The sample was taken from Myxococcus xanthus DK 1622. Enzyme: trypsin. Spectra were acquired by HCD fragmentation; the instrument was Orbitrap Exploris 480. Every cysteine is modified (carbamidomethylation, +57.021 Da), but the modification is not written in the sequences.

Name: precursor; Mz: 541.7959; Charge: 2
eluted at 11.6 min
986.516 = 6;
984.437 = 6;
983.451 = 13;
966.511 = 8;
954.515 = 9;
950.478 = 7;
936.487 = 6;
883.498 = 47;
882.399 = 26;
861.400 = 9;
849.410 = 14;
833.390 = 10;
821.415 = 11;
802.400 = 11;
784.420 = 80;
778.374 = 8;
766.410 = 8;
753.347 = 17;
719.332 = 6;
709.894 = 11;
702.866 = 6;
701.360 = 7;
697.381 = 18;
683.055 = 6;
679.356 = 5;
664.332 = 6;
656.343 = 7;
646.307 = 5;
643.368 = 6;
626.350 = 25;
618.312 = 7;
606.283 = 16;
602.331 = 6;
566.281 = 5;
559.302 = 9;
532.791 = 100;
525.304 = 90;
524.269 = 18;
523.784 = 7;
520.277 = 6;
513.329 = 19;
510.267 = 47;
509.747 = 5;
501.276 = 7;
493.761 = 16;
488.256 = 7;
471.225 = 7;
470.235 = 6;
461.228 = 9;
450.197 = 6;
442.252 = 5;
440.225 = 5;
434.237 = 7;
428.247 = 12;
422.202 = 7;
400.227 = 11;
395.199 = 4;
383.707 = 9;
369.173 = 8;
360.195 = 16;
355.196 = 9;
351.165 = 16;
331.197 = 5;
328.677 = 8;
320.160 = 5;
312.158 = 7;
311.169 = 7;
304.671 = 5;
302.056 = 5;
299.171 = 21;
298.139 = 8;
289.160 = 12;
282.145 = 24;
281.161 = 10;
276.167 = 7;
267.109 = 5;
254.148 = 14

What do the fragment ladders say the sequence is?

The neutral mass calculated from the precursor m/z 541.7959 and charge 2+ is 1081.577 Da.

The y ions, taken from the C-terminus, build up from water plus a proton (19.018):
y(n) 331.197: +312.179 = an unread stretch
y(n) 428.247: +97.050 = P
y(n) 525.304: +97.057 = P
y(n) 626.350: +101.046 = T
y(n) 697.381: +71.031 = A
y(n) 784.420: +87.039 = S
y(n) 883.498: +99.078 = V
Mass difference, last y ion to MH+: 199.09 = a gap (could be A + Q, in either order)

b series from the N-terminal end, starting value H+ (1.007):
b(n) 299.171: +298.164 = an unread stretch
b(n) 936.487: +637.316 = an unread stretch
Mass difference, last b ion to MH+ minus H2O: 128.09 = K

b 936.487 plus y 331.197 differs from the neutral mass plus two protons by 184.09 = a gap (could be P + S, in either order)

Combined: (199.09 Da)VSATPP(184.09 Da)K. These steps give only the mass of each gap.

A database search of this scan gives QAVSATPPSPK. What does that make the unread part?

- QA: calculated 199.096, observed 199.09
- SP: calculated 184.085, observed 184.09
Its calculated mass is 1081.577 Da, and the precursor gives 1081.577.

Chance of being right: 99%
Assigned peaks: {"y_3": 331.20, "y_4": 428.25, "y_5": 525.30, "y_6": 626.35, "y_7": 697.38, "y_8": 784.42, "y_9": 883.50, "y_9^2+": 442.25, "y_10": 954.52, "b_3": 299.17, "b_10": 936.49, "y_5-H2O^2+": 254.15, "y_6-H2O^2+": 304.67, "y_8-H2O": 766.41, "y_8-H2O^2+": 383.71, "b_3-H2O": 281.16, "b_3-NH3": 282.15, "b_4-NH3": 369.17, "b_9-H2O": 821.42, "prec-H2O^2+": 532.79}